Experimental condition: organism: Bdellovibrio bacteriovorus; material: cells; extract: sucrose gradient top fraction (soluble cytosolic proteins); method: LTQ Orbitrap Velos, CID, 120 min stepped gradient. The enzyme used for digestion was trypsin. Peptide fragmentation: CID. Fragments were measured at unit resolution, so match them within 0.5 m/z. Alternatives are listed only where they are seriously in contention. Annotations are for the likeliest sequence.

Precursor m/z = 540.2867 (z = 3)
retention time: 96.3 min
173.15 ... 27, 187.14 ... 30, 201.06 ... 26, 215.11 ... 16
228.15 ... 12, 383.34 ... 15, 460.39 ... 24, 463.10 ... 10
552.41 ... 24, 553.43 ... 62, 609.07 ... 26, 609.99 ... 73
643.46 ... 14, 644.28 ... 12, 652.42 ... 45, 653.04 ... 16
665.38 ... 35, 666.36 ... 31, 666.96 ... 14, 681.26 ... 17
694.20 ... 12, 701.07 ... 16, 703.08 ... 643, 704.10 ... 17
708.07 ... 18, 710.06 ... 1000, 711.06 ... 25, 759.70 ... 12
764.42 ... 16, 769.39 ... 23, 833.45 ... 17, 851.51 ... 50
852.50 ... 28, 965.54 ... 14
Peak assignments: 460.39 is y(8)²⁺, 609.99 is y(11)²⁺ +LGE, 710.06 is y(13)²⁺ +SL, 201.06 is b(2) +TV, 173.15 is a(2)
Match: TVSLLGEITDKGEEK
Confidence: high
Also possible: none close
PTMs: none; Monoisotopic mass: 1617.8461 Da; Mass error: -4.8 ppm; Share of listed intensity explained: 48%; Backbone bonds with an ion: 3 of 14; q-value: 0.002; Species: Bdellovibrio bacteriovorus; Precursor neutral mass: 1617.838 Da